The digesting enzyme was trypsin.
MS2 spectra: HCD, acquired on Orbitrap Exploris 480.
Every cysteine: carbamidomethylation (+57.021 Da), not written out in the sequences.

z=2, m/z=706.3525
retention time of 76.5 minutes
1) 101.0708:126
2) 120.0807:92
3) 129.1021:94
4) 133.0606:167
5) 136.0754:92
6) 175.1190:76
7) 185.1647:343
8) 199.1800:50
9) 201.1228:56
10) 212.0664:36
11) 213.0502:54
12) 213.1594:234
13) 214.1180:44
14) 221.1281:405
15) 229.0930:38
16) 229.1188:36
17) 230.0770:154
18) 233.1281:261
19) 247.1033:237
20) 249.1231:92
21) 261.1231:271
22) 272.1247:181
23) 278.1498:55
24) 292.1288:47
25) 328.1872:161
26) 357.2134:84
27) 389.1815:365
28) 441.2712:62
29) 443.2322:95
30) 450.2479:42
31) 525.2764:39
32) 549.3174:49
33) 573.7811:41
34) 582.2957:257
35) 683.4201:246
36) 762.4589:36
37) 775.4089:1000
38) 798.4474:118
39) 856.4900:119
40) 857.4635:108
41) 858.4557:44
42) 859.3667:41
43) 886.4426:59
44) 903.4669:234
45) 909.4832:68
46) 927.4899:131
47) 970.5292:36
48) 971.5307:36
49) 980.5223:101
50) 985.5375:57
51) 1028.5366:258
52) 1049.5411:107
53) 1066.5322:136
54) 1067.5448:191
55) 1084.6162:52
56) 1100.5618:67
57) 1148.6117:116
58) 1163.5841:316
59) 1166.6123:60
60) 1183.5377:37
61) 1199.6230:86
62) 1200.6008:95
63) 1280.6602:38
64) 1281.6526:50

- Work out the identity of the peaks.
  y6 at 775.4089, a2 at 221.1281, internal PYQ at 389.1815, y9 at 1163.5841, y9^2 at 582.2957, y7 at 903.4669, y8 at 1066.5322, imm(Q) at 101.0708, y7-H2O^2 at 443.2322, b2 at 249.1231, imm(Y) at 136.0754, imm(F) at 120.0807, y1 at 175.1190, y7-NH3 at 886.4426, y4 at 549.3174, y3 at 450.2479, y9-NH3^2 at 573.7811

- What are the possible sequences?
  - TFPYQPEVQFR	99%
Another precursor seems to contribute: VLDLIAHM(ox)ASVNN/2 at m/z 706.87, with y1 at 133.0606, b2 at 213.1594, y2 at 247.1033, b3 at 328.1872, b4 at 441.2712, y8 at 859.3667, b8 at 909.4832, b9 at 980.5223, b12 at 1280.6602